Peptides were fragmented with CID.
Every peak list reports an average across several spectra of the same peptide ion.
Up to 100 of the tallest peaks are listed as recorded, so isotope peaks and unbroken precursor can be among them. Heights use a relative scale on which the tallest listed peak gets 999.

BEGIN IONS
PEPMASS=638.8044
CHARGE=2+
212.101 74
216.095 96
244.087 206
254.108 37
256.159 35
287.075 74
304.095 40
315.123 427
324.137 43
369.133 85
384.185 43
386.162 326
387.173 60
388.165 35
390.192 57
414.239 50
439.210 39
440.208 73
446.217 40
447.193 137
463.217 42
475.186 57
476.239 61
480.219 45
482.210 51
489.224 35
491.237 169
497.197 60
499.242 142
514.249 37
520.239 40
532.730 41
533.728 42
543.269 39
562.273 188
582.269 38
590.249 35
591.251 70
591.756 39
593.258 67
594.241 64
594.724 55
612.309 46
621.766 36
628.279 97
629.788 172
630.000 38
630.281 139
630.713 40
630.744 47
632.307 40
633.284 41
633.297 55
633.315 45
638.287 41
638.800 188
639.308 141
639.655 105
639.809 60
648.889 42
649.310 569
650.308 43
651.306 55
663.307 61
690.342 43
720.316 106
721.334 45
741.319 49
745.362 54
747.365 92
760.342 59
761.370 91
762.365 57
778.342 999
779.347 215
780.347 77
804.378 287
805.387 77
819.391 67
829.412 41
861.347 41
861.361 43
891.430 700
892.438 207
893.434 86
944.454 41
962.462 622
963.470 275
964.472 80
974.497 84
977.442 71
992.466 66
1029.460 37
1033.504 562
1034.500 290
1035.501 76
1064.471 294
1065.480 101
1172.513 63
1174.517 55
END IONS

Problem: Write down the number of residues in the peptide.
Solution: The peptide is 13 residues long.

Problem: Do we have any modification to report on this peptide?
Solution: Modifications to report: none.

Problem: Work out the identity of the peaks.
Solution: y4 at 390.19, y5 at 491.24, y6 at 562.27, y7 at 649.31, y8 at 778.34, y9 at 891.43, y9²⁺ at 446.22, y10 at 962.46, y11 at 1033.50, b2 at 244.09, b3 at 315.12, b4 at 386.16, b5 at 499.24, b6 at 628.28, y8-H2O at 760.34, y10-H2O at 944.45, b4-NH3 at 369.13, b5-NH3 at 482.21, a2 at 216.10, prec-H2O²⁺ at 629.79, prec-NH3²⁺ at 630.28, prec²⁺ at 638.80, internal-AAL at 256.16, prec²⁺ M+1 at 639.31, prec²⁺ M+2 at 639.81, y7 M+1 at 650.31, y8 M+1 at 779.35, y8 M+2 at 780.35, y9 M+1 at 892.44, y9 M+2 at 893.43, y10 M+1 at 963.47, y10 M+2 at 964.47, y11 M+1 at 1034.50, y11 M+2 at 1035.50

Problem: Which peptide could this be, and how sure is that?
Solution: NEAALESATDAGK (0.99)

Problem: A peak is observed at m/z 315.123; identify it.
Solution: It is b3 at m/z 315.123: the first 3 residues (NEA), charge 1+.

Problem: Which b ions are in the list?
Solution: b2, b3, b4, b5 and b6.

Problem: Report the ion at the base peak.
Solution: Ion: y8. m/z: 778.342. Corresponds to the last 8 residues (ESATDAGK), charge 1+.

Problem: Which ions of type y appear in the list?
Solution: y4, y5, y6, y7, y8, y9, y10 and y11.